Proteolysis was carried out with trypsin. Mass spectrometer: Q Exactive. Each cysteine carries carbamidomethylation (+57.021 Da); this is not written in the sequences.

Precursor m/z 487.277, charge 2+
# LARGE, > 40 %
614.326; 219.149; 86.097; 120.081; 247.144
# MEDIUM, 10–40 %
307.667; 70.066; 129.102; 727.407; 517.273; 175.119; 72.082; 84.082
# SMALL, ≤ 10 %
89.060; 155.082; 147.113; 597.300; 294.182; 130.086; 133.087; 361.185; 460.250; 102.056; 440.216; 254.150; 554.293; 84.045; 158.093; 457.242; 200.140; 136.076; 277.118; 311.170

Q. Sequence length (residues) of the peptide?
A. 9 residues.

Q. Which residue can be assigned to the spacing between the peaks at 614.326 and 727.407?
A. Subtraction gives 113.081, which matches the residue mass of leucine or isoleucine (L/I) (113.084).

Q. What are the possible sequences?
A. FVIPGVGER - 0.99

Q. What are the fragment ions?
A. 70.07 is immonium P | 72.08 is immonium V | 84.05 is immonium E-H2O | 86.10 is immonium L/I | 102.06 is immonium E | 120.08 is immonium F | 155.08 is PG internal | 158.09 is y1-NH3 | 175.12 is y1 | 219.15 is a2 | 247.14 is b2 | 254.15 is PGV internal | 307.67 is y6^2 | 311.17 is PGVG internal | 361.19 is y3 | 440.22 is PGVGE internal | 460.25 is y4 | 517.27 is y5 | 597.30 is y6-NH3 | 614.33 is y6 | 727.41 is y7